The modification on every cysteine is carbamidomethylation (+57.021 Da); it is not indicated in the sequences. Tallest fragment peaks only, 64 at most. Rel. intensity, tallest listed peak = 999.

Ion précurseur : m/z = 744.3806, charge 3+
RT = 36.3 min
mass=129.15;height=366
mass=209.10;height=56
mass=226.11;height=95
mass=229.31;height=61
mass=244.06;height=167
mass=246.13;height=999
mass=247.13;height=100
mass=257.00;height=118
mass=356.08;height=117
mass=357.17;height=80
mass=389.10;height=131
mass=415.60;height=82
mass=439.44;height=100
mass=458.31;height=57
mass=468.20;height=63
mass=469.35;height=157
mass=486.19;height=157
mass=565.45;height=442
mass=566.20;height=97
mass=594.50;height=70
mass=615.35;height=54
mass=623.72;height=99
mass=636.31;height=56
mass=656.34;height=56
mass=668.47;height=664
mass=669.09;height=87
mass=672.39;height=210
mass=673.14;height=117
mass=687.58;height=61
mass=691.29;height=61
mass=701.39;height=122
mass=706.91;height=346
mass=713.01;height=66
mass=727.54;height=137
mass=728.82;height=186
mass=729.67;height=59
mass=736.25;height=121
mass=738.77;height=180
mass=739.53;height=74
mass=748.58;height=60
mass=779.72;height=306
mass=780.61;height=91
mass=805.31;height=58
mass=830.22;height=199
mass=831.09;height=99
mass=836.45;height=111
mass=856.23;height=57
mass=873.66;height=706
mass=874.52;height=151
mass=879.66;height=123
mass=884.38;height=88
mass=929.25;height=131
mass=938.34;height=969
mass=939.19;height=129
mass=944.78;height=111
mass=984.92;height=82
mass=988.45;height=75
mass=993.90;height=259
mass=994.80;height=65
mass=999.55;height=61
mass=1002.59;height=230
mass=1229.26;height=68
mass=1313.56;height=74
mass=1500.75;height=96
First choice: IDKESTTIVDGAGDRAQIDAR (99%)
Formula: C91H155N29O36 | Monoisotopic mass: 2230.1190 Da | Precursor mass error: +0.5 ppm | Precursor neutral mass: 2230.120 Da
Matched peaks:
246.13	y2
673.14	y6
565.45	y11^2
672.39	y13^2
728.82	y14^2
830.22	y16^2
873.66	y17^2
938.34	y18^2
668.47	y19^3
706.91	y20^3
486.19	b4
244.06	b4^2
879.66	b17^2
468.20	b4-H2O
469.35	b4-NH3
458.31	a4
415.60	y12^3 or y7^2
779.72	y15^2 or b15^2
738.77	p-H2O^3

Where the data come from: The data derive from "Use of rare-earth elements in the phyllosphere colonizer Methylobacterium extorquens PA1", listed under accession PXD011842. The specimen is from Methylorubrum extorquens PA1. Proteolysis was carried out with trypsin. Acquired on Orbitrap Fusion with HCD. The fragment scans are low resolution (about ±0.5 m/z).